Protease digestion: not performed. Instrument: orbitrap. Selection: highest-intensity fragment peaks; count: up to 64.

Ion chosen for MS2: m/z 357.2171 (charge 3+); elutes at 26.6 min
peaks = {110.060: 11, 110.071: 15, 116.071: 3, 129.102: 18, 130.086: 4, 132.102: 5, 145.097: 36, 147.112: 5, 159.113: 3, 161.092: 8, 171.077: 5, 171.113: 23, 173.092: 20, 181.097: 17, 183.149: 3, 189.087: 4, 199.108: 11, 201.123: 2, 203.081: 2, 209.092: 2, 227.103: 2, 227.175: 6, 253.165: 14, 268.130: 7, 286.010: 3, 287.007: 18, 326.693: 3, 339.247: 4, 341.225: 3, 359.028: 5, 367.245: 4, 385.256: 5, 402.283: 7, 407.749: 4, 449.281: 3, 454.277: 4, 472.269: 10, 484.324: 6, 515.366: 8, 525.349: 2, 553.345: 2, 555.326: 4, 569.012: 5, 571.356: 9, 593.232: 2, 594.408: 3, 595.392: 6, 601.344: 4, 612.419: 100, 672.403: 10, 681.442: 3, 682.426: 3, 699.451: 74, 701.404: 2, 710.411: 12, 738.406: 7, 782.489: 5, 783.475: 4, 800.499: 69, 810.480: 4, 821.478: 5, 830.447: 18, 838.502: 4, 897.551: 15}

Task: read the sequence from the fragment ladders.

The precursor ion at m/z 357.2171 carries charge 3+, so its neutral mass is 1068.629 Da.

The y-ion series, read from the C-terminus, with a start of 19.018 (water plus a proton):
y1 147.112: +128.094 = K
y3 402.283: +255.171 = a gap that could be R + V
y4 515.366: +113.083 = L/I
y5 612.419: +97.053 = P
y6 699.451: +87.032 = S
y7 800.499: +101.048 = T
y8 897.551: +97.052 = P
Last y ion to MH+: 172.09 = a gap that could be A + T

What the steps support is (172.09 Da)PTSPL(255.171 Da)K; they leave the rest open. Any L could be I.

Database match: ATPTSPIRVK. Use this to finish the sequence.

172.09: AT, 172.085 by calculation
255.171: RV, 255.170 by calculation
Whole peptide: calculated 1068.629 Da, measured 1068.629.

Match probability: 99%
Fragment assignments: 147.11: y1+; 402.28: y3+; 515.37: y4+; 612.42: y5+; 699.45: y6+; 800.50: y7+; 897.55: y8+; 449.28: y8++; 173.09: b2+; 129.10: y1-H2O+; 130.09: y1-NH3+; 385.26: y3-NH3+; 595.39: y5-NH3+; 681.44: y6-H2O+; 682.43: y6-NH3+; 341.23: y6-H2O++; 782.49: y7-H2O+; 783.48: y7-NH3+; 145.10: a2+; 161.09: internal-TS-CO; 171.08: internal-TS-H2O; 171.11: internal-TP-CO; 181.10: internal-TP-H2O; 189.09: internal-TS; 199.11: internal-TP; 367.25: internal-PIR; 454.28: internal-SPIR